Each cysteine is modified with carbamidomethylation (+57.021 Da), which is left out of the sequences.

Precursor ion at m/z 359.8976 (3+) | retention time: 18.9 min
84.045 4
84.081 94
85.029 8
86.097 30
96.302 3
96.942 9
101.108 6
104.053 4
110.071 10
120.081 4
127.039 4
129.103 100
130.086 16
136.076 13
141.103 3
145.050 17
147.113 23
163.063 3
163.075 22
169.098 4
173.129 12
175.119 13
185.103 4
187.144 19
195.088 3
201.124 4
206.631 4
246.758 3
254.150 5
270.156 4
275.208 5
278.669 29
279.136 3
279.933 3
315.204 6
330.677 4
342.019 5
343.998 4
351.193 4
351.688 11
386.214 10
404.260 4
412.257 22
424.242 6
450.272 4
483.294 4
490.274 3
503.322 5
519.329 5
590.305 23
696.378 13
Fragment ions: 147.113 [y1 +K], 315.204 [y3 +PA], 412.257 [y4 +P], 206.631 [y4^2], 483.294 [y5 +A], 404.260 [y8^2 +PVK], 129.103 [y1-18], 130.086 [y1-17], 201.124 [y2-17], 254.150 [b3-17], 450.272 [b5-17], 101.108 [a1], 84.081 [imm. K-17]
Proposed peptides: {"KAAPVKAPPAK": "very high"}
Molecular formula: C50H88N14O12; Precursor mass error: +0.3 ppm; Share of listed intensity explained: 47%; Backbone bonds with an ion: 5 of 10; Taxon: Drosophila melanogaster; Observed mass: 1076.671 Da; Order not fixed by the main ion series: K1-A3, P4-K6, P9-A10

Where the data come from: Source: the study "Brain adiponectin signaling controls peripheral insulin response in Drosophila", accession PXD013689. Sampled organism(s): Drosophila melanogaster. Anti-Myc µMACS immunoprecipitation from whole larval lysate, SDS elution, trypsin digestion, nanoLC-MS/MS on EASY-nLC 1000 with Q Exactive Plus; Mascot/Proline identification, spectral-count quantification with an edgeR negative-binomial test. The digesting enzyme was trypsin.